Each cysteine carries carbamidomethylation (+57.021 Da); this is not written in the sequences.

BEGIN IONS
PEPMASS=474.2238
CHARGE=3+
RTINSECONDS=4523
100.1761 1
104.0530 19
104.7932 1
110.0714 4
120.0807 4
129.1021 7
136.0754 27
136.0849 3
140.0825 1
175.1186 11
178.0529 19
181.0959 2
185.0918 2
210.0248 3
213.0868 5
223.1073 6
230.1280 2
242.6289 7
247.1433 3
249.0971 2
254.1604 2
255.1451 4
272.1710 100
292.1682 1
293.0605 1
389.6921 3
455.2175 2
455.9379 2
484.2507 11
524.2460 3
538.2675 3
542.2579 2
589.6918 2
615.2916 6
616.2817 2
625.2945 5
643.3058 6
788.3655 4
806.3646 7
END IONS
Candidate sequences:
1) SYKYTYMPDPR: 99%
Theoretical neutral mass: 1419.6493 Da | Backbone bonds with an ion: 6 of 10 | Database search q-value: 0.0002 | Precursor neutral mass: 1419.650 Da | Residues the ladder does not order: S1-Y4, P8-D9
Ions assigned: {"imm(M)": 104.0530, "imm(Y)": 136.0754, "y1": 175.1186, "b3-H2O++": 181.0959, "int(PD-CO)": 185.0918, "int(PD)": 213.0868, "a2": 223.1073, "y4++": 242.6289, "y2-H2O": 254.1604, "y2-NH3": 255.1451, "y2": 272.1710, "y4": 484.2507, "b4-H2O": 524.2460, "b4": 542.2579, "y5": 615.2916, "b5-H2O": 625.2945, "b5": 643.3058, "b6-H2O": 788.3655, "b6": 806.3646}

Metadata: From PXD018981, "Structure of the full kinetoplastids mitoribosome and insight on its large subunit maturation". Species listed for the study: Leishmania tarentolae and Trypanosoma cruzi cruzi. The proteins were cleaved with trypsin. The data come from Q Exactive.